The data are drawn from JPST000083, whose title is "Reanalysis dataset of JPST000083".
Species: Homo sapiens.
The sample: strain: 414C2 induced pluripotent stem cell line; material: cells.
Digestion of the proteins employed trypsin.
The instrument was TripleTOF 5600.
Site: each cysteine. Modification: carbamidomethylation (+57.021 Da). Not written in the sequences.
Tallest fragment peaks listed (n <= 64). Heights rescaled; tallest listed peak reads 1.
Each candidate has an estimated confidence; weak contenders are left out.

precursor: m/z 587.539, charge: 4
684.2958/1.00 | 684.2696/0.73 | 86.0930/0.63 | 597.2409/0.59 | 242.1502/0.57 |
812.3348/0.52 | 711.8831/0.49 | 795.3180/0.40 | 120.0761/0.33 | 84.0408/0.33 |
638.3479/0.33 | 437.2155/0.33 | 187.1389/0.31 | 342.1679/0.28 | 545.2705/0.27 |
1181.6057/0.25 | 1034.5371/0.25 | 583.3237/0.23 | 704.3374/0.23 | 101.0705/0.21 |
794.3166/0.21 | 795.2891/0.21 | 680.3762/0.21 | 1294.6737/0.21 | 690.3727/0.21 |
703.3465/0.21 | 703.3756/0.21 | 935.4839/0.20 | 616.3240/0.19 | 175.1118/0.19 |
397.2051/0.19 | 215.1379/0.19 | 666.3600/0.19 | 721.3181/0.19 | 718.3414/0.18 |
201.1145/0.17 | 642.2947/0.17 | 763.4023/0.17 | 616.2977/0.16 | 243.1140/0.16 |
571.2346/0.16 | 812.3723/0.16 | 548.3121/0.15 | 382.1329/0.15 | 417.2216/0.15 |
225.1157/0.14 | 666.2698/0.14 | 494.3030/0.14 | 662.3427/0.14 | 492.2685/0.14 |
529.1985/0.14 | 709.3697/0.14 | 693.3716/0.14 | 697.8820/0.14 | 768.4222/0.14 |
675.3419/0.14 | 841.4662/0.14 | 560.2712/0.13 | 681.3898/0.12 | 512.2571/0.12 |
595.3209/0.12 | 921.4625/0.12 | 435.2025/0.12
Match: LQVNQVVIHEDFIQSCFDR [fairly confident]
Mods: only the fixed ones
Cleavages seen: 8 of 18
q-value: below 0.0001
Taxon: Homo sapiens
Observed mass: 2346.127 Da
What each peak is: 437.22 y3, 597.24 y4, 684.27 y5, 812.33 y6, 242.15 b2, 583.32 b5, 638.35 b11²⁺, 711.88 b12²⁺, 768.42 b13²⁺, 666.27 y5-H2O, 794.32 y6-H2O, 795.32 y6-NH3, 703.35 b12-NH3²⁺, 101.07 immonium Q